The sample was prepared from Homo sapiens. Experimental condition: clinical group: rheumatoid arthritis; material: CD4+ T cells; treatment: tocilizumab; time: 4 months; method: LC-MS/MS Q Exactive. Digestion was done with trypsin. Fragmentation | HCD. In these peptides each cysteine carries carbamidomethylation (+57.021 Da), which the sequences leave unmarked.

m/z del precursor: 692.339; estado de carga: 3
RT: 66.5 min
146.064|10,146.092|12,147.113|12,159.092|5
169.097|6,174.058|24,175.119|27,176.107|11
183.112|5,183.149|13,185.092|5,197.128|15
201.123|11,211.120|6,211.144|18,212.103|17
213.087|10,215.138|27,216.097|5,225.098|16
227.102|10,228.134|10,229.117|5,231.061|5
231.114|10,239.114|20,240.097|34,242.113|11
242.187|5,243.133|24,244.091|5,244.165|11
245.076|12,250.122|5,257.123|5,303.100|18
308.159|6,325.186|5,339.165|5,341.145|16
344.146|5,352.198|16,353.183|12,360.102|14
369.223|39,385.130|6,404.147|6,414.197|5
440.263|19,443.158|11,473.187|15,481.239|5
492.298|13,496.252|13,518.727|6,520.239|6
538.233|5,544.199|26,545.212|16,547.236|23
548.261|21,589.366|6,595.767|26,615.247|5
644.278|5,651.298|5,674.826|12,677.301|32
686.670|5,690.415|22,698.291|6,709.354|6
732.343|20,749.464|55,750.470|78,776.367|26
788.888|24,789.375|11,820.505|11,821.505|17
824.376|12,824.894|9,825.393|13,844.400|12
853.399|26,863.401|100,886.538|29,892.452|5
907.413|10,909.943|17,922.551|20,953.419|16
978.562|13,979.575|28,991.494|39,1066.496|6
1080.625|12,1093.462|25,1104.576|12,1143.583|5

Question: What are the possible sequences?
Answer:
1. QQLELDDELKSVENQMR, probability 99%

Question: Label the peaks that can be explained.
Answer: 175.12: y1, 548.26: y4, 677.30: y5, 776.37: y6, 863.40: y7, 991.49: y8, 496.25: y8^2, 1104.58: y9, 674.83: y11^2, 732.34: y12^2, 788.89: y13^2, 853.40: y14^2, 909.94: y15^2, 257.12: b2, 844.40: y14-H2O^2, 239.11: b2-H2O, 240.10: b2-NH3, 352.20: b3-H2O, 353.18: b3-NH3, 481.24: b4-H2O, 709.35: b6-H2O, 824.38: b7-H2O, 953.42: b8-H2O, 1066.50: b9-H2O, 686.67: p-NH3^3, 344.15: int LDD, 360.10: int DDE, 473.19: int ELDD

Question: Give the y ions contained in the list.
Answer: y1, y4, y5, y6, y7, y8, y9, y11, y12, y13, y14 and y15.

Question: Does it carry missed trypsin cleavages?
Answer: 1, after K10.